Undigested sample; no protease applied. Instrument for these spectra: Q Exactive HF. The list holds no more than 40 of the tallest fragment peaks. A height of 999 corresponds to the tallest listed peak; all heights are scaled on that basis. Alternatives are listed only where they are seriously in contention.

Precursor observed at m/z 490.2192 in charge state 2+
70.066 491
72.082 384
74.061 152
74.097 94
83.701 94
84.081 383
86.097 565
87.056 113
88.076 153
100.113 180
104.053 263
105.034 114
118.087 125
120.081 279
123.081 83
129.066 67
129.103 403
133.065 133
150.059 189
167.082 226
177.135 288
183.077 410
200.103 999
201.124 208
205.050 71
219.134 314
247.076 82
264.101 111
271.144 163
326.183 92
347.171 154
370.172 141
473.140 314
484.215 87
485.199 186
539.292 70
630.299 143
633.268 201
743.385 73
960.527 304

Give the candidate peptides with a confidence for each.
  AQFPGSQNM: 0.99

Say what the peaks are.
y1	150.059
y2	264.101
y6	633.268
b2	200.103
b3	347.171
y2-NH3	247.076
b2-NH3	183.077
b5-NH3	484.215
int. PGSQ	370.172
Imm-P	70.066
Imm-N	87.056
Imm-M	104.053
Imm-F	120.081

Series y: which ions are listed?
y1, y2 and y6.

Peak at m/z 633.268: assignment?
Peak m/z 633.268 -> y6: the last 6 residues (PGSQNM), charge 1+.